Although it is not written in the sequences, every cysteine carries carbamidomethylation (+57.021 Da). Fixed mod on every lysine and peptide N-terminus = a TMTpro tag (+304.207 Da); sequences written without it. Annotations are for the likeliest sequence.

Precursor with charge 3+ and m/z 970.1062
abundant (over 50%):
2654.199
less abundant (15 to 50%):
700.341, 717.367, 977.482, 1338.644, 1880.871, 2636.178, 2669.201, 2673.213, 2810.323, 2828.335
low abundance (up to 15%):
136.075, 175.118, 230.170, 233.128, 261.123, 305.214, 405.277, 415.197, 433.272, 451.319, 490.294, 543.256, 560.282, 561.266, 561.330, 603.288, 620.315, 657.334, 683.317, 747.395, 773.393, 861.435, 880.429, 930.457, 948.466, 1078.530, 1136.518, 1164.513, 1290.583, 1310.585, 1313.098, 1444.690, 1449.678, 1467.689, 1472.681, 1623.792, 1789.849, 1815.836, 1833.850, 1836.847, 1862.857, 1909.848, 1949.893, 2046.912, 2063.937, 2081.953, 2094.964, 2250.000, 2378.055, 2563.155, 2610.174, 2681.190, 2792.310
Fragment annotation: 175.118 [y1 +R], 620.315 [y5], 717.367 [y6 +P], 880.429 [y7 +Y], 977.482 [y8 +P], 1078.530 [y9 +T], 1338.644 [y11 +PY], 1467.689 [y12 +E], 1623.792 [y13 +R], 1880.871 [y15 +PC], 433.272 [b1 +Q], 490.294 [b2 +G], 561.330 [b3 +A], 747.395 [b5 +GE], 861.435 [b6 +N], 603.288 [y5-NH3], 700.341 [y6-NH3], 1449.678 [y12-H2O], 1862.857 [y15-H2O], 1949.893 [y16-H3PO4], 2063.937 [y17-H3PO4], 2250.000 [y19-H3PO4], 2378.055 [y21-H3PO4], 930.457 [b7-H3PO4], 1472.681 [b11-H3PO4], 1833.850 [b14-H3PO4], 405.277 [a1], 233.128 [internal PY-CO], 261.123 [internal PY], 415.197 [internal YPPG], 543.256 [internal PPGYQ], 136.075 [imm. Y], 305.214 [intact tag]
Call: QGAGENS[+79.9663]PCREPYTPYPPGYQR (prob. 0.99)
Modified residues: phosphorylation on S7 | Chemical formula: C117[13C]7H184N33[15N]2O42PS | Theoretical neutral mass: 2907.2972 Da | Precursor mass error: -0.1 ppm | Bonds covered: 15 of 21 | Protein: FAT atypical cadherin 1 (Fat1, A0A1L1SQU7) | Position in protein: 4561-4582 | Protein's organism: Mus musculus | Residues whose order the peaks leave open: G4-E5, P8-C9, P12-Y13, P18-Q21

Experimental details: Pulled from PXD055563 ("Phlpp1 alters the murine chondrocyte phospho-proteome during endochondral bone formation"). Derived from Mus musculus. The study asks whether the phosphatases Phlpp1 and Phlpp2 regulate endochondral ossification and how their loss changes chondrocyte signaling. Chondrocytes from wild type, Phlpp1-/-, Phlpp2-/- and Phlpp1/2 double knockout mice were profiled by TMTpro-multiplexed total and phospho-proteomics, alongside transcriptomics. The sample: material: chondrocytes; extract: phosphopeptide enriched (Fe-NTA); fraction: 12. Digested with trypsin. Tandem mass spectra were obtained on Orbitrap Fusion Lumos.